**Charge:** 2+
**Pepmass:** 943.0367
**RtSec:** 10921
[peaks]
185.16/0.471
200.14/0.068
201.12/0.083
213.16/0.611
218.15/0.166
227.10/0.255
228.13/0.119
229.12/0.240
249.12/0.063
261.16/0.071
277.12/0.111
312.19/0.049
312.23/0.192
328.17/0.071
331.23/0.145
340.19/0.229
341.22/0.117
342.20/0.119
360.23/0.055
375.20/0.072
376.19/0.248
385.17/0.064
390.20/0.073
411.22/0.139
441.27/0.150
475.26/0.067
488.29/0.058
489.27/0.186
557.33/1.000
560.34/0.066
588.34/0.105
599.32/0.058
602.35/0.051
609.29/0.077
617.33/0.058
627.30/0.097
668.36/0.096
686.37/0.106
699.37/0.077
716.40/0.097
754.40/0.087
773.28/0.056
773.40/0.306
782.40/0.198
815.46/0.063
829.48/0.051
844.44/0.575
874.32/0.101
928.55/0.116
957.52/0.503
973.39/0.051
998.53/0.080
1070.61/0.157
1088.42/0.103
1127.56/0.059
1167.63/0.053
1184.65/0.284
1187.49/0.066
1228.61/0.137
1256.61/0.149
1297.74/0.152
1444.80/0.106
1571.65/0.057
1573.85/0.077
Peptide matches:
* VIVEFLNLIASEPEIAK - 99%
Modified residues: none
Monoisotopic mass: 1884.0608 Da
Precursor mass error: -1.0 ppm
Bond coverage: 13 of 16
Source protein: Methionine synthase (metH, Q8KBD1)
Location: 410-426
Species: Chlorobaculum tepidum
Fragment ions:
* 218.15 = y2
* 331.23 = y3
* 557.33 = y5
* 686.37 = y6
* 773.40 = y7
* 844.44 = y8
* 957.52 = y9
* 1070.61 = y10
* 1184.65 = y11
* 1297.74 = y12
* 1444.80 = y13
* 1573.85 = y14
* 213.16 = b2
* 312.23 = b3
* 441.27 = b4
* 588.34 = b5
* 815.46 = b7
* 928.55 = b8
* 200.14 = y2-H2O
* 201.12 = y2-NH3
* 668.36 = y6-H2O
* 1167.63 = y11-NH3
* 185.16 = a2
* 560.34 = a5
* 227.10 = internal-EP
* 228.13 = internal-LN
* 229.12 = internal-VE
* 249.12 = internal-EF-CO
* 261.16 = internal-FL
* 277.12 = internal-EF
* 340.19 = internal-PEI
* 341.22 = internal-LNL
* 342.20 = internal-IVE
* 375.20 = internal-FLN
* 376.19 = internal-VEF
* 385.17 = internal-ASEP
* 390.20 = internal-EFL
* 411.22 = internal-PEIA
* 488.29 = internal-FLNL
* 489.27 = internal-IVEF

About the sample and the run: The sample was sourced from Chlorobaculum tepidum TLS. The sample: material: whole cell lysate; time: 20 hours post incubation. Protease used: trypsin. Which fragmentation method? HCD.